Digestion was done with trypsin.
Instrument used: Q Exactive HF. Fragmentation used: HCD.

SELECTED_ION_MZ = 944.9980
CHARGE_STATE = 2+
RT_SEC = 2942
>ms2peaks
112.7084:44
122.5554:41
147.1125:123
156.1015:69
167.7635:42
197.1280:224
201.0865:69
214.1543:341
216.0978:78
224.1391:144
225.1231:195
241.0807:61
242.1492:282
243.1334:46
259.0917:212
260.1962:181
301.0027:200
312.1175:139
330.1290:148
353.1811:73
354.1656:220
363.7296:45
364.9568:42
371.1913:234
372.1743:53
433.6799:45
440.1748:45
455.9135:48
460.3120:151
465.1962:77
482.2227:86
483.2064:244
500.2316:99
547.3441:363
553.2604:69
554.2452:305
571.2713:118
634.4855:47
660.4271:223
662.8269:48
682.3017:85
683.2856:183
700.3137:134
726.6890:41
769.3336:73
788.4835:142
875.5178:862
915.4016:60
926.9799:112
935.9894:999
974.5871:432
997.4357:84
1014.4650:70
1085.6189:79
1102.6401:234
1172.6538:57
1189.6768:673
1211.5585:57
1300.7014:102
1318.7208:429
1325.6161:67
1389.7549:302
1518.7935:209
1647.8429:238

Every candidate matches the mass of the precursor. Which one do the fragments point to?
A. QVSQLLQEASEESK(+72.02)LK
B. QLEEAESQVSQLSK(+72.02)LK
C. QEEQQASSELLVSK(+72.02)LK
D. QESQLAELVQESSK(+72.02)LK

B, QLEEAESQVSQLSK(+72.02)LK.

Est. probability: 90%
Identified fragments:
y1	147.1125
y2	260.1962
y3	460.3120
y4	547.3441
y5	660.4271
y6	788.4835
y7	875.5178
y8	974.5871
y9	1102.6401
y10	1189.6768
y11	1318.7208
y12	1389.7549
y13	1518.7935
y14	1647.8429
b2	242.1492
b3	371.1913
b4	500.2316
b5	571.2713
b6	700.3137
b8	915.4016
b9	1014.4650
y9-NH3	1085.6189
y10-NH3	1172.6538
y11-H2O	1300.7014
b2-H2O	224.1391
b2-NH3	225.1231
b3-H2O	353.1811
b3-NH3	354.1656
b4-H2O	482.2227
b4-NH3	483.2064
b5-H2O	553.2604
b5-NH3	554.2452
b6-H2O	682.3017
b6-NH3	683.2856
b7-H2O	769.3336
b9-NH3	997.4357
b11-H2O	1211.5585
b12-NH3	1325.6161
a2	214.1543
precursor-H2O++	935.9894
internal EA	201.0865
internal SQ	216.0978
internal EE-H2O	241.0807
internal LE	243.1334
internal EE	259.0917
internal EEA-H2O	312.1175
internal EEA	330.1290
internal LEE	372.1743